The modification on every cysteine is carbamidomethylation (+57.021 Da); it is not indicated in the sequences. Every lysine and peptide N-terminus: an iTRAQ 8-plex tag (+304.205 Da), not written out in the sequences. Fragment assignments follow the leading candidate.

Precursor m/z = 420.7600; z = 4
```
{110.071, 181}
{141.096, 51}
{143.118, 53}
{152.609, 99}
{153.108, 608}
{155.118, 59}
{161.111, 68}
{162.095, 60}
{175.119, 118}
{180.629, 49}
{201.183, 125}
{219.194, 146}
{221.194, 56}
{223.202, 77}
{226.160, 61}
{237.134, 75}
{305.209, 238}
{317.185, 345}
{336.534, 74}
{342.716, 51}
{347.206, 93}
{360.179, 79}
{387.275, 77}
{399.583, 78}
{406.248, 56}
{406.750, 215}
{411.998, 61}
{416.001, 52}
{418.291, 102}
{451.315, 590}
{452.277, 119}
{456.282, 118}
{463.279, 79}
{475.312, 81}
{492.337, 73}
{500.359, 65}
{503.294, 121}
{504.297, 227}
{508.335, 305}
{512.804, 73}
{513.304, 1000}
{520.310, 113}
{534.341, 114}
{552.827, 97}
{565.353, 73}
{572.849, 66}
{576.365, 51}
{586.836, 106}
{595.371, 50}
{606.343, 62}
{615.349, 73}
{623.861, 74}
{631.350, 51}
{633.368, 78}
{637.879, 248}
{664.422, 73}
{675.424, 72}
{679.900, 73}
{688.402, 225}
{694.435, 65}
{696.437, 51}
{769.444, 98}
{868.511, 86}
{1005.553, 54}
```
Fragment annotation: H immonium = 110.071, y1++ = 226.160, int. VH = 237.134, cleaved tag = 305.209, b5++ = 406.750, y1+ = 451.315, b6++ = 456.282, b2+ = 463.279, y6++ = 503.294, b7-H2O++ = 504.297, y2+ = 508.335, b7++ = 513.304, y7++ = 552.827, b3+ = 576.365, b8++ = 586.836, b9-H2O++ = 606.343, b9++ = 615.349, y9++ = 637.879, b4+ = 675.424, y4+ = 769.444, y5+ = 868.511, y6+ = 1005.553
Proposed sequence: TGIVHVNFGK 90%
Formula: C63[13C]14H126N20[15N]2O19; Calculated mass: 1678.9980 Da; Error: +7.7 ppm; Cleavages seen: 9 of 9; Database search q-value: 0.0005; Protein: Large ribosomal subunit protein uL1c (rpl1, A0T0C1); Organism: Phaeodactylum tricornutum; Neutral mass: 1679.011 Da; Order taken from the database: none

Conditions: Species sampled: Phaeodactylum tricornutum. Conditions of this sample: material: cells. For digestion, trypsin was used. The experiment used LTQ Orbitrap Velos as its mass spectrometer.